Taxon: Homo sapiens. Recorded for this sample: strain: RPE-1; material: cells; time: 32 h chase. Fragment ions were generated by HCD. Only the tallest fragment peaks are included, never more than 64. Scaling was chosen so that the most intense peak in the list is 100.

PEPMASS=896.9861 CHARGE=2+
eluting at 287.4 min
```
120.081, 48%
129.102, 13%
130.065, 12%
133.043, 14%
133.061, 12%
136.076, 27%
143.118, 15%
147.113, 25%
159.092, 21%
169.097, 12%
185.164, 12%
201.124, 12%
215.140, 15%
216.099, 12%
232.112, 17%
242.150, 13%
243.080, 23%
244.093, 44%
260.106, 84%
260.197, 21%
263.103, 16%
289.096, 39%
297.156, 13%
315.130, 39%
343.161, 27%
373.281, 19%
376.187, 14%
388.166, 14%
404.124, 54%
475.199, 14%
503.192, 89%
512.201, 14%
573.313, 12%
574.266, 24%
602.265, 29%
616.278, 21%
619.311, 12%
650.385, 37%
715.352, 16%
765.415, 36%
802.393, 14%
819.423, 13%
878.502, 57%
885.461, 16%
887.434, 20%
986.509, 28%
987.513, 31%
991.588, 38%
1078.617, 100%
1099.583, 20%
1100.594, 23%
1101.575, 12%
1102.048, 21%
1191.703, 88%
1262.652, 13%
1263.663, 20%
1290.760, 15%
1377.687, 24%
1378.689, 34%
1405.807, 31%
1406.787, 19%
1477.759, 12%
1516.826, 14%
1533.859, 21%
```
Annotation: 147.113 y1 +K; 260.197 y2 +I; 373.281 y3 +L; 650.385 y5 +NY; 765.415 y6 +D; 878.502 y7 +L; 991.588 y8 +L; 1078.617 y9 +S; 1191.703 y10 +L; 1290.760 y11 +V; 1405.807 y12 +D; 1533.859 y13 +Q; 260.106 b2 +VC[Carbamidomethyl]; 388.166 b3 +Q; 503.192 b4 +D; 602.265 b5 +V; 715.352 b6 +L; 129.102 y1-H2O; 1516.826 y13-NH3; 232.112 a2; 475.199 a4; 574.266 a5; 201.124 int(LS); 216.099 int(QD-CO); 244.093 int(QD); 289.096 int(C[Carbamidomethyl]Q); 343.161 int(QDV); 404.124 int(C[Carbamidomethyl]QD); 133.043 imm(C(cam)); 136.076 imm(Y)
Ranking: {"VC[Carbamidomethyl]QDVLSLLDNYLIK": "99%"}
Calculated monoisotopic mass: 1791.9441 Da
Mass error: +7.6 ppm
Matched intensity: 61%
Protein: 14-3-3 protein gamma (YWHAG, P61981)
Residues: 96-110
Species: Homo sapiens
Order not fixed by the main ion series: V1-C2, N11-Y12